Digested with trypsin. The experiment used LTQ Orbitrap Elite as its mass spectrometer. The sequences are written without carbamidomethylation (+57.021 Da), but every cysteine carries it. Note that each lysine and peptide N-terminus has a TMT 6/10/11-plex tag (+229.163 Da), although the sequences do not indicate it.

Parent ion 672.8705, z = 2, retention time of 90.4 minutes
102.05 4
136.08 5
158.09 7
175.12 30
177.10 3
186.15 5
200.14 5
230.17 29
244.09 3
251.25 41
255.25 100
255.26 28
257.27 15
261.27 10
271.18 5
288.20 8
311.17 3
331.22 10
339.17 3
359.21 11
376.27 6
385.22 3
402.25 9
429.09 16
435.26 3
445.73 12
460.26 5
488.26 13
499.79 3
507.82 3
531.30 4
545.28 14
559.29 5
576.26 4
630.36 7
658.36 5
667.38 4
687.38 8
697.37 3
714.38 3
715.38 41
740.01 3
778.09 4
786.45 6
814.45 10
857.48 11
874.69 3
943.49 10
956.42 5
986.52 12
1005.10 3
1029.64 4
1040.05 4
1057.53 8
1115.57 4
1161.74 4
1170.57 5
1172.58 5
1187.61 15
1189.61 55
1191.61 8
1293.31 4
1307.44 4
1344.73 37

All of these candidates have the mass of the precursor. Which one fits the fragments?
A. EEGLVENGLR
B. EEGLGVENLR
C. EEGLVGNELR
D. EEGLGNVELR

B
b and y ion matches: 10 for A, 15 for B, 12 for C and 12 for D.

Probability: 0.99
Fragment assignments: 102.05 immonium E, 158.09 y1-NH3, 175.12 y1, 230.17 whole tag, 271.18 y2-NH3, 288.20 y2, 331.22 a1, 359.21 b1, 385.22 y3-NH3, 402.25 y3, 460.26 a2, 488.26 b2, 545.28 b3, 630.36 y5, 658.36 b4, 687.38 y6, 697.37 b5-H2O, 715.38 b5, 786.45 a6, 814.45 b6, 857.48 y8, 943.49 b7, 986.52 y9, 1057.53 b8, 1344.73 p